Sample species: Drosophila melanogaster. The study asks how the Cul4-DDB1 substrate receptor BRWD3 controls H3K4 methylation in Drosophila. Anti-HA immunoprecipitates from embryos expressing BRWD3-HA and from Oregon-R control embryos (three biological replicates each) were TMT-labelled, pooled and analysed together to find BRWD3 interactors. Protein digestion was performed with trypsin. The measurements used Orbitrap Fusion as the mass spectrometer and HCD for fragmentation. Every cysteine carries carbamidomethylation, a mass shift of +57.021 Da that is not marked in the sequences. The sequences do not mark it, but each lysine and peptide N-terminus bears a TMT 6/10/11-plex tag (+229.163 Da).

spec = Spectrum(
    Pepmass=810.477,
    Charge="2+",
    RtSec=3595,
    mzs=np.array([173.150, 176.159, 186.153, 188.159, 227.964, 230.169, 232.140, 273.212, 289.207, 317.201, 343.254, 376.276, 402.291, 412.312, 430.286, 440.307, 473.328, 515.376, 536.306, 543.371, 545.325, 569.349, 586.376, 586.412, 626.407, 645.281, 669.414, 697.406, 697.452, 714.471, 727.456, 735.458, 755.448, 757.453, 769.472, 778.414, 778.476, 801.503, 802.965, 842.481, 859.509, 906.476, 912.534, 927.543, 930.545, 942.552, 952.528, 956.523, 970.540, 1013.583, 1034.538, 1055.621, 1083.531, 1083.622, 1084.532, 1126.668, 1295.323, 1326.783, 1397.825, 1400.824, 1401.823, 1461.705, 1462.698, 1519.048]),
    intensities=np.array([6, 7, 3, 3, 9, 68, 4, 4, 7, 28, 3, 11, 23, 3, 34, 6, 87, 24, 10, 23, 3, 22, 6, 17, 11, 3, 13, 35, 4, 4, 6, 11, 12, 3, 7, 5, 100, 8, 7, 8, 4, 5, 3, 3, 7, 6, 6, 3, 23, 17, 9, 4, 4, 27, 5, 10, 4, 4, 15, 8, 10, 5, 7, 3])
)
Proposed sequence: SIIM(ox)ESQLPK
Confidence: very high
Next best: nothing close
Mods: oxidation on M4 | Chemical formula: C66[13C]8H128N14[15N]2O21S | Explained intensity: 67% | Backbone bonds with an ion: 9 of 9 | Observed mass: 1618.939 Da | Stretches of unproven order: none
Interpreted peaks: cleaved tag (230.17), a1 (289.21), b1 (317.20), y1 (376.28), a2 (402.29), b2 (430.29), y2 (473.33), a3 (515.38), b3 (543.37), y3 (586.41), b4-CH4SO (626.41), y4 (714.47), b5-CH4SO (755.45), p-CH4SO²⁺ (778.48), y5 (801.50), b6-CH4SO (842.48), b6 (906.48), y6-H2O (912.53), y6 (930.55), b7-CH4SO (970.54), y7-CH4SO (1013.58), b7 (1034.54), b8-CH4SO (1083.62), y8-CH4SO (1126.67)